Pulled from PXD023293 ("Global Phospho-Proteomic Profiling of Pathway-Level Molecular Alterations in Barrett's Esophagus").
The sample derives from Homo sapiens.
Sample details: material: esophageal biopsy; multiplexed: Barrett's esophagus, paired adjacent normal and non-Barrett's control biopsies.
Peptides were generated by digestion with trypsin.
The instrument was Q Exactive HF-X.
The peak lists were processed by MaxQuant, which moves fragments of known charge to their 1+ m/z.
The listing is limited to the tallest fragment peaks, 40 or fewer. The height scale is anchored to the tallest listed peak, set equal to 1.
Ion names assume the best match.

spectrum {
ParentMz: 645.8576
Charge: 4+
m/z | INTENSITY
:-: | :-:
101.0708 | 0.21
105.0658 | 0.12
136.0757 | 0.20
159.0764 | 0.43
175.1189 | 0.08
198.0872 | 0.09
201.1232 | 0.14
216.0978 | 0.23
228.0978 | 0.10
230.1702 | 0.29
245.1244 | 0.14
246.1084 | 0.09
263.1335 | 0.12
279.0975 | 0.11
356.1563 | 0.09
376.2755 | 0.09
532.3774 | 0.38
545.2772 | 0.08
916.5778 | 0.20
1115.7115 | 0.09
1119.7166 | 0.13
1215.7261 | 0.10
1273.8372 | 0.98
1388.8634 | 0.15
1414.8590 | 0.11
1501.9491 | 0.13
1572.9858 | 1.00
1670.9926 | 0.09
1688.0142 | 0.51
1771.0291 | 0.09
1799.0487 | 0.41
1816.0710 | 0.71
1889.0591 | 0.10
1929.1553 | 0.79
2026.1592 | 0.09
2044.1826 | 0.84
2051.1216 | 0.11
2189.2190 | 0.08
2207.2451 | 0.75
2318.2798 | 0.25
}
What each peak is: 376.2755 is y1 | 532.3774 is y2 | 916.5778 is y6 | 1273.8372 is y7 | 1388.8634 is y8 | 1501.9491 is y9 | 1572.9858 is y10 | 1688.0142 is y11 | 1816.0710 is y12 | 1929.1553 is y13 | 2044.1826 is y14 | 2207.2451 is y15 | 159.0764 is b2 | 246.1084 is b3 | 1670.9926 is y11-NH3 | 1799.0487 is y12-NH3 | 2026.1592 is y14-H2O | 2189.2190 is y15-H2O | 2318.2798 is y16-NH3 | 228.0978 is b3-H2O | 356.1563 is b4-H2O | 198.0872 is internal SQ-H2O | 216.0978 is internal SQ | 279.0975 is internal YD | 101.0708 is imm. Q | 136.0757 is imm. Y | 230.1702 is tag ion
Peptide call: TGSQYDIQDAIDK(+229.16)GLVDRK(+229.16)
Certainty: 0.99
Mods: a TMT 6/10/11-plex tag on K13 and a TMT 6/10/11-plex tag on K19; Mass error: +2.0 ppm; Protein: Desmoplakin (DSP, P15924); Location: 2524-2542; Observed mass: 2579.401 Da; Order not shown by the fragments: T1-G2, G14-D17